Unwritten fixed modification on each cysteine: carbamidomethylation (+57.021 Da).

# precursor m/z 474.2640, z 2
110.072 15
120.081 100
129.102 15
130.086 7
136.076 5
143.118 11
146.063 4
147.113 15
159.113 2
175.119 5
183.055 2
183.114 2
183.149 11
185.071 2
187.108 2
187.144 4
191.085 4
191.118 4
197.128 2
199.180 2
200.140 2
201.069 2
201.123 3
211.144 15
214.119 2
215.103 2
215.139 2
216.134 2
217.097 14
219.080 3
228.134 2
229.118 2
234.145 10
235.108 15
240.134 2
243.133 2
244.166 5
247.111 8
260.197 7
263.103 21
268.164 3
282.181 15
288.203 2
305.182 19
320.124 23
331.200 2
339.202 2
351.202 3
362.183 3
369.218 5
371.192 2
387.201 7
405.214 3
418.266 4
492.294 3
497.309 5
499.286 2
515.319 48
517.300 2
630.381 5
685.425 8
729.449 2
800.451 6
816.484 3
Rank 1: FDGIPLASK - 99%
Modified residues: none; Theoretical neutral mass: 946.5124 Da; Error: +1.1 ppm; Explained intensity: 67%; Bonds covered: 8 of 8; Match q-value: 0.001; Observed mass: 946.513 Da
Explained peaks: {"120.08": "imm F", "129.10": "y1-18", "130.09": "y1-17", "147.11": "y1", "183.15": "internal IP-28", "201.12": "y4-17^2", "211.14": "internal IP", "216.13": "y2-18", "234.15": "y2", "235.11": "a2", "263.10": "b2", "268.16": "internal GIP", "282.18": "internal PLA", "305.18": "y3", "320.12": "b3", "418.27": "y4", "497.31": "y5-18", "515.32": "y5", "685.43": "y7", "800.45": "y8"}

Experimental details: Species listed for the study: Spodoptera frugiperda and Trichoplusia ni. Recorded for this sample: strain: Sf21; material: cells; extract: tryptic peptides, high pH reversed-phase prefractionated; method: MaxQuant Andromeda peak list, HCD FTMS. The digestion used trypsin. Processing: isotope clusters collapsed and converted to charge 1; other peaks left as measured.